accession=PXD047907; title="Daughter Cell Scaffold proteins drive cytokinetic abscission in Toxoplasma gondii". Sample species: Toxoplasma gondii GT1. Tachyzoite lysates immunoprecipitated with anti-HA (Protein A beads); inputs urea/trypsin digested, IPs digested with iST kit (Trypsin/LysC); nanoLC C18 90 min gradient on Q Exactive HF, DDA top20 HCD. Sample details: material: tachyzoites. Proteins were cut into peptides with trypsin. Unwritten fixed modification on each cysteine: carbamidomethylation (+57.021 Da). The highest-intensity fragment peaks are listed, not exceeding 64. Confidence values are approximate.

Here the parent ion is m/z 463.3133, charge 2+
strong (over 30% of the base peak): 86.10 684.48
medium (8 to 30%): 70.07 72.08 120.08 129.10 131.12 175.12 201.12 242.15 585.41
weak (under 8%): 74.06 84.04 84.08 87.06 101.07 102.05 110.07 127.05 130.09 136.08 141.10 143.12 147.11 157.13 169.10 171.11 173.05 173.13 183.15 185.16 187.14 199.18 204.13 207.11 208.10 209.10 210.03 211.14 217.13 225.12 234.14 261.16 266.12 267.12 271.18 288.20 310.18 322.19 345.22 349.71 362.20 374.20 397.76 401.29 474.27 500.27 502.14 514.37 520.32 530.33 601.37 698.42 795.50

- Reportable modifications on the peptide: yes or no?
  None.

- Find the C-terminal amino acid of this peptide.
  R, that is, arginine.

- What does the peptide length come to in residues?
  Length: 8 residues.

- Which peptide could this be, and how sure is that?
  LQVALILR
Confidence: 99%

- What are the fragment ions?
  72.08 is immonium V | 84.04 is immonium Q-NH3 | 86.10 is immonium L/I | 101.07 is immonium Q | 143.12 is internal-VA-CO | 171.11 is internal-VA | 175.12 is y1 | 225.12 is b2-NH3 | 242.15 is b2 | 271.18 is y2-NH3 | 288.20 is y2 | 401.29 is y3 | 514.37 is y4 | 585.41 is y5 | 684.48 is y6 | 795.50 is y7-NH3

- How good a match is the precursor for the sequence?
  The mass error is 0.0 ppm, as the calculated m/z is 463.3133.

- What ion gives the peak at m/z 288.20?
  That's y2 at m/z 288.20, in other words the last 2 residues (LR), charge 1+.